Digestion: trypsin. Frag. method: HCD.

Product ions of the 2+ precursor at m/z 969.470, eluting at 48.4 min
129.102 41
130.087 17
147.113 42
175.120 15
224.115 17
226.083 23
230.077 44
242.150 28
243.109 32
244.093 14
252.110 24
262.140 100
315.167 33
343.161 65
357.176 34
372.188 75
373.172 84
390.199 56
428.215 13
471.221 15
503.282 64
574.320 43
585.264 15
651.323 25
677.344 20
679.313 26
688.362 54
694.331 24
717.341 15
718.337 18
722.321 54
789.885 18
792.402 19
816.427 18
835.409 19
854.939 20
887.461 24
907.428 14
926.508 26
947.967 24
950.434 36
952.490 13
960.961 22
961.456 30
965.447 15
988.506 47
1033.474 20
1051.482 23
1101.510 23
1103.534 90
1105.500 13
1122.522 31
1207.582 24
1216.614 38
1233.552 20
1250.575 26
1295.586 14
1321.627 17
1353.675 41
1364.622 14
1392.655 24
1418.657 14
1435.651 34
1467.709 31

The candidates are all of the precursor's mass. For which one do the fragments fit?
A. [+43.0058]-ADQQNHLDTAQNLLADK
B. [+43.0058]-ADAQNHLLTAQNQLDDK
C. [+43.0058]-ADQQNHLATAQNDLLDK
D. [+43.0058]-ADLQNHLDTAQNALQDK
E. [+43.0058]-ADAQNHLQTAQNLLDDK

D ([+43.0058]-ADLQNHLDTAQNALQDK).

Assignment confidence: confident, 99%
Peaks accounted for:
mz,ion
147.11,y1
262.14,y2
390.20,y3
503.28,y4
574.32,y5
688.36,y6
816.43,y7
887.46,y8
988.51,y9
1103.53,y10
1216.61,y11
1353.68,y12
677.34,y12(2+)
1467.71,y13
854.94,y15(2+)
230.08,b2
343.16,b3
471.22,b4
585.26,b5
722.32,b6
835.41,b7
950.43,b8
1051.48,b9
1122.52,b10
1250.58,b11
1364.62,b12
1435.65,b13
718.34,b13(2+)
129.10,y1-H2O
130.09,y1-NH3
372.19,y3-H2O
373.17,y3-NH3
789.89,y14-NH3(2+)
1033.47,b9-H2O
1105.50,b10-NH3
1233.55,b11-NH3
315.17,a3
694.33,a6
960.96,prec-NH3(2+)
224.12,NH-CO internal
242.15,LQ internal
243.11,QN internal
244.09,QD internal
252.11,NH internal
357.18,DLQ internal
428.22,ALQD internal
961.46,prec-NH3(2+)+i